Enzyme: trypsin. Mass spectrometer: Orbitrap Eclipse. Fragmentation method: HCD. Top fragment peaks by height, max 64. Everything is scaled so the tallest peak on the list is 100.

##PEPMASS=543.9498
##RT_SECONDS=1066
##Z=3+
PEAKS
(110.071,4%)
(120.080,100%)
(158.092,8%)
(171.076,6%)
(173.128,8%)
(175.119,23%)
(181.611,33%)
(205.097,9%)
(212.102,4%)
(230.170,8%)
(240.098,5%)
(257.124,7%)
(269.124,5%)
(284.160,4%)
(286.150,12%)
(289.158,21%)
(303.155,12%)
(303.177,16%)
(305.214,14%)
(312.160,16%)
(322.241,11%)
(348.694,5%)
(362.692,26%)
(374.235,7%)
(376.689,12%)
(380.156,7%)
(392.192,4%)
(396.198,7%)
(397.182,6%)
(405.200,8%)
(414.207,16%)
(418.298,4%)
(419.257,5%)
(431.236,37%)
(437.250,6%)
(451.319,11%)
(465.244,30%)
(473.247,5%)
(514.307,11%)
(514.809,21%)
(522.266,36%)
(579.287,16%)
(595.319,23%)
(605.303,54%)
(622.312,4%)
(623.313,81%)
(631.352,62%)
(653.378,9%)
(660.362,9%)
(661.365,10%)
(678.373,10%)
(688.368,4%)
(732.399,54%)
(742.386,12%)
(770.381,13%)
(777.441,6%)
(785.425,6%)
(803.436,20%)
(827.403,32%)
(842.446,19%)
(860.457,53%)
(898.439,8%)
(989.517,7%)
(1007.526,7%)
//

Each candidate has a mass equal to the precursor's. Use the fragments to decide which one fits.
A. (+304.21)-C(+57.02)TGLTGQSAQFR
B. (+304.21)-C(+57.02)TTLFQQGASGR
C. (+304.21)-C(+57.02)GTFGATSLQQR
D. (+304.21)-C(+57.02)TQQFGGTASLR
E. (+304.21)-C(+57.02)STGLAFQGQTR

Candidate C, (+304.21)-C(+57.02)GTFGATSLQQR. b and y ions matched to peaks: 4 for A, 2 for B, 14 for C, 3 for D and 2 for E.

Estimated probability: 99%
Fragment ions:
y1: 175.119
y2: 303.177
y3: 431.236
y5: 631.352
y6: 732.399
y7: 803.436
y8: 860.457
y9: 1007.526
b1: 465.244
b2: 522.266
b3: 623.313
b4: 770.381
b5: 827.403
b6: 898.439
y1-NH3: 158.092
y2-NH3: 286.150
y3-NH3: 414.207
y7-H2O: 785.425
y8-H2O: 842.446
y9-H2O: 989.517
b3-H2O: 605.303
a1: 437.250
a3: 595.319
a4: 742.386
FG internal: 205.097
QQ internal: 257.124
imm(F): 120.080
intact tag: 305.214